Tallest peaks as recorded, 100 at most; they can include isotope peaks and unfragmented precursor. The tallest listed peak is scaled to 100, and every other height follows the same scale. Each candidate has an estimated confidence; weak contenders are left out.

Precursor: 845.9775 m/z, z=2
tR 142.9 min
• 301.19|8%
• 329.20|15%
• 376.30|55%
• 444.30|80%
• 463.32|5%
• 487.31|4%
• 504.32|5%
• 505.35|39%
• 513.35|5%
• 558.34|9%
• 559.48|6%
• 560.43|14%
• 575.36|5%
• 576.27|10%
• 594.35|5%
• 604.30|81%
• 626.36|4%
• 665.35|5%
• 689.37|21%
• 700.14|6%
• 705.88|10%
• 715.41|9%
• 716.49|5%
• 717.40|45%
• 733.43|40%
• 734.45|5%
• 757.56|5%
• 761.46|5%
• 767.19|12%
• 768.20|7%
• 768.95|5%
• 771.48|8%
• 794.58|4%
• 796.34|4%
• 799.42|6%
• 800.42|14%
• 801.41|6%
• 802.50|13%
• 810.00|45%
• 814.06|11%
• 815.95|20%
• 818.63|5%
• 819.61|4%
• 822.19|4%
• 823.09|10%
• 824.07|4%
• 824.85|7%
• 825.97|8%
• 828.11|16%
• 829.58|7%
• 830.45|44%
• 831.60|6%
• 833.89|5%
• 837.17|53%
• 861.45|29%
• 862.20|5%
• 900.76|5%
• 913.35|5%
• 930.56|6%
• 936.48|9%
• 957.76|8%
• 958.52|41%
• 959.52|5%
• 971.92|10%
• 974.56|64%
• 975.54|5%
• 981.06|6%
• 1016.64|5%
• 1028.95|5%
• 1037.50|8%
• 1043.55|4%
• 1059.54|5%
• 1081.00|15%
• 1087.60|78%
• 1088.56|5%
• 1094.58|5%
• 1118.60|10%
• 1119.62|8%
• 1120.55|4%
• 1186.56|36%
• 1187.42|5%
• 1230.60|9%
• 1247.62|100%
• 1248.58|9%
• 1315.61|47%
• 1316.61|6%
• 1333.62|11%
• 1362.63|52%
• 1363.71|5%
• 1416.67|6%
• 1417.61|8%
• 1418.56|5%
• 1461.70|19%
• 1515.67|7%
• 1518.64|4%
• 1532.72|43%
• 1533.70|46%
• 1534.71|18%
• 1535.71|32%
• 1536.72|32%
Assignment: [TMT6plex]-VDC[Carbamidomethyl]ILQEVEK[TMT6plex], almost certain, 99%
PTMs: a TMT 6/10/11-plex tag on the N-terminus, carbamidomethylation on C3 and a TMT 6/10/11-plex tag on K10 | Formula: C68[13C]8H129N15[15N]2O23S | Calculated mass: 1689.9377 Da | Bond coverage: 8 of 9 | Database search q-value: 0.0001 | Protein match: DNA-binding protein RFX7 (RFX7, Q2KHR2) | Protein positions: 61-70 | Organism: Homo sapiens | Order not shown by the fragments: E7-V8
Assignments:
ion	m/z
a1	301.19
b1	329.20
y1	376.30
b2	444.30
y2-H2O	487.31
y2	505.35
a3	576.27
b3 or y3	604.30
a4	689.37
y4-H2O	715.41
b4	717.40
y4	733.43
y4 13C	734.45
a5	802.50
b5	830.45
b5 13C	831.60
prec-H2O²⁺	837.17
y5	861.45
a6	930.56
b6	958.52
b6 13C	959.52
y6	974.56
y6 13C	975.54
a7	1059.54
y7	1087.60
y7 13C	1088.56
b8	1186.56
b8 13C	1187.42
y8-NH3	1230.60
y8	1247.62
y8 13C	1248.58
b9	1315.61
b9 13C	1316.61
y9	1362.63
y9 13C	1363.71

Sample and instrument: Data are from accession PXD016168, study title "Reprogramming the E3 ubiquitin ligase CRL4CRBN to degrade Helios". Derived from Homo sapiens. Recorded for this sample: run type: fraction series; strain: Jurkat; material: cells; health: T-cell acute lymphoblastic leukemia cell line; time: 4 hours; tmt channels: vehicle (DMSO) x3, ALV1 1 µM, ALV2 1 µM; fraction: 6. Enzyme: trypsin. Instrument: Orbitrap Fusion Lumos, CID. The fragment scans are low resolution (about ±0.5 m/z).